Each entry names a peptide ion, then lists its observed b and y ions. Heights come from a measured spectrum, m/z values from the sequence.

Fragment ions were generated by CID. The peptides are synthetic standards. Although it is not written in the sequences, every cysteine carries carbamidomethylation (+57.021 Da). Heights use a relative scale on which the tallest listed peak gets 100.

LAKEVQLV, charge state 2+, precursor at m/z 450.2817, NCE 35
<peaks>
185.128	13 b2;
231.170	30 y2;
313.223	8 b3;
335.200	9 b6²⁺;
359.229	15 y3;
391.742	100 b7²⁺;
442.266	7 b4;
541.334	23 b5;
587.340	4 y5;
669.393	60 b6;
715.435	31 y6;
782.477	41 b7;
786.472	6 y7
</peaks>

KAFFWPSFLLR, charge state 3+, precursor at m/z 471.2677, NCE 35
<peaks>
274.681	8 y4²⁺;
288.203	12 y2;
340.681	54 b5²⁺;
347.208	4 b3;
366.724	100 y6²⁺;
389.208	17 b6²⁺;
401.287	29 y3;
432.724	29 b7²⁺;
459.763	88 y7²⁺;
494.276	29 b4;
506.258	4 b8²⁺;
548.355	29 y4;
562.800	8 b9²⁺;
606.832	4 y9²⁺;
635.388	21 y5;
680.355	71 b5;
732.440	21 y6
</peaks>

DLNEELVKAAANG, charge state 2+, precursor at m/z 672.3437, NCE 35
<peaks>
190.082	2 y2;
229.118	4 b2;
261.119	22 y3;
315.682	1 y7²⁺;
332.156	6 y4;
343.161	5 b3;
372.224	1 y8²⁺;
403.194	14 y5;
436.745	2 y9²⁺;
471.251	2 b8²⁺;
472.204	14 b4;
501.267	3 y10²⁺;
506.769	10 b9²⁺;
531.289	100 y6;
542.288	25 b10²⁺;
558.288	23 y11²⁺;
577.806	38 b11²⁺;
601.246	23 b5;
614.830	31 y12²⁺;
630.357	49 y7;
634.828	99 b12²⁺;
714.330	38 b6;
743.441	26 y8;
813.399	80 b7;
872.484	21 y9;
941.494	13 b8;
1001.526	10 y10;
1012.531	19 b9;
1083.568	100 b10;
1115.569	6 y11;
1154.605	59 b11
</peaks>

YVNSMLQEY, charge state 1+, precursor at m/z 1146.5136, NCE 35
<peaks>
377.182	2 b3;
439.182	3 y3;
464.214	2 b4;
552.266	7 y4;
595.254	14 b5;
683.307	4 y5;
708.339	31 b6;
770.339	4 y6;
836.397	39 b7;
884.382	11 y7;
965.440	100 b8;
983.450	1 y8
</peaks>

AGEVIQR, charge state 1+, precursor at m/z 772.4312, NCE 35
<peaks>
258.108	9 b3;
303.178	4 y2;
357.177	19 b4;
416.262	5 y3;
470.261	12 b5;
515.330	100 y4;
598.320	7 b6;
644.373	4 y5;
701.394	2 y6
</peaks>

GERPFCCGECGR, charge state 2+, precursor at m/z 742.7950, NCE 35
<peaks>
232.140	1 y2;
343.172	26 b3;
392.171	36 y3;
440.225	2 b4;
454.181	1 b7²⁺;
521.214	3 y4;
571.712	14 y9²⁺;
578.235	12 y5;
587.294	11 b5;
627.228	7 b10²⁺;
649.763	87 y10²⁺;
655.739	5 b11²⁺;
714.284	30 y11²⁺;
738.266	1 y6;
898.296	20 y7;
907.355	8 b7;
964.376	6 b8;
1045.365	7 y8;
1093.419	43 b9;
1142.418	100 y9;
1253.450	5 b10;
1310.471	10 b11
</peaks>

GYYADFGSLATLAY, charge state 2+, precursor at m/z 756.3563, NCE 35
<peaks>
253.118	9 y2;
366.202	4 y3;
384.155	7 b3;
455.193	8 b4;
467.250	16 y4;
538.287	13 y5;
570.219	26 b5;
651.371	100 y6;
717.288	43 b6;
738.403	69 y7;
774.309	5 b7;
795.425	41 y8;
861.341	31 b8;
942.493	36 y9;
974.425	17 b9;
1045.463	27 b10;
1057.520	18 y10;
1128.557	9 y11;
1146.510	9 b11;
1259.594	18 b12;
1330.631	34 b13
</peaks>

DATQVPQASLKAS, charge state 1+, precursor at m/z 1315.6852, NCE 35
<peaks>
505.298	2 y5;
515.246	4 b5;
576.335	3 y6;
612.299	2 b6;
740.357	2 b7;
801.446	100 y8;
811.394	11 b8;
898.427	7 b9;
900.515	9 y9;
1011.511	15 b10;
1028.573	3 y10;
1129.621	7 y11;
1139.605	4 b11;
1200.658	31 y12;
1210.643	71 b12
</peaks>

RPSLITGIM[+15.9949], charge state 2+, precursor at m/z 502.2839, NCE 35
<peaks>
166.053	35 y1;
254.161	5 b2;
279.137	6 y2;
336.159	12 y3;
363.219	2 b7²⁺;
419.761	12 b8²⁺;
437.206	41 y4;
454.277	9 b4;
550.291	8 y5;
567.361	42 b5;
668.409	26 b6;
725.430	14 b7;
750.407	4 y7;
838.515	100 b8
</peaks>